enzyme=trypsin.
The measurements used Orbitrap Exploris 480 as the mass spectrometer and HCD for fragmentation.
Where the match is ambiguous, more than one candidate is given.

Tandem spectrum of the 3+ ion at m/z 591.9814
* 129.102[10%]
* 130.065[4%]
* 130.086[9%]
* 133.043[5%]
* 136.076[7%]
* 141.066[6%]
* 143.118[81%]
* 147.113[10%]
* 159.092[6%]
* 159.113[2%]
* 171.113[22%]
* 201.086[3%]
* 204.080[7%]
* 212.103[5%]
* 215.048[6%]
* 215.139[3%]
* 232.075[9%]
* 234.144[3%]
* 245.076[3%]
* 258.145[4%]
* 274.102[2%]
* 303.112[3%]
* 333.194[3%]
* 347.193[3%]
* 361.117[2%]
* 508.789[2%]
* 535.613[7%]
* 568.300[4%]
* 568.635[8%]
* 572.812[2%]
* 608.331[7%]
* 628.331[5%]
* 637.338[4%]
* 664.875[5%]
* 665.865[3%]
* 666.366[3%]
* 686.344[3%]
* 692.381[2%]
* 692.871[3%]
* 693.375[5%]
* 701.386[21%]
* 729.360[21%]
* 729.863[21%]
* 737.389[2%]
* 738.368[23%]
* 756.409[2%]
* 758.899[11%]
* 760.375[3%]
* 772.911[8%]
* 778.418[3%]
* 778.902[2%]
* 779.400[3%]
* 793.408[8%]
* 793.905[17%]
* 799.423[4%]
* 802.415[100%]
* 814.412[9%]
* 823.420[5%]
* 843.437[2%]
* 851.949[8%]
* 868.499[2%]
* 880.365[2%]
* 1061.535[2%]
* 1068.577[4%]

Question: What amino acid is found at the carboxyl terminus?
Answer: K, lysine.

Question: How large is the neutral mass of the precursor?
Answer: 1772.922 Da, calculated as (m/z − 1.00728) × 3.

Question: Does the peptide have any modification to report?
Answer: Negative.

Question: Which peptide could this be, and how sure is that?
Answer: AVSDAIRTSLGPRGMDK
Assignment confidence: confident

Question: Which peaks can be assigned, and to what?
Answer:
147.113 → y1
760.375 → y7
1061.535 → y10
665.865 → y12 2+
701.386 → y13 2+
758.899 → y14 2+
802.415 → y15 2+
851.949 → y16 2+
568.300 → y16 3+
171.113 → b2
258.145 → b3
814.412 → b16 2+
129.102 → y1-H2O
130.086 → y1-NH3
692.381 → y13-H2O 2+
692.871 → y13-NH3 2+
793.408 → y15-H2O 2+
793.905 → y15-NH3 2+
843.437 → y16-NH3 2+
143.118 → a2
274.102 → internal-SDA
568.635 → y16 3+ iso1
666.366 → y12 2+ iso1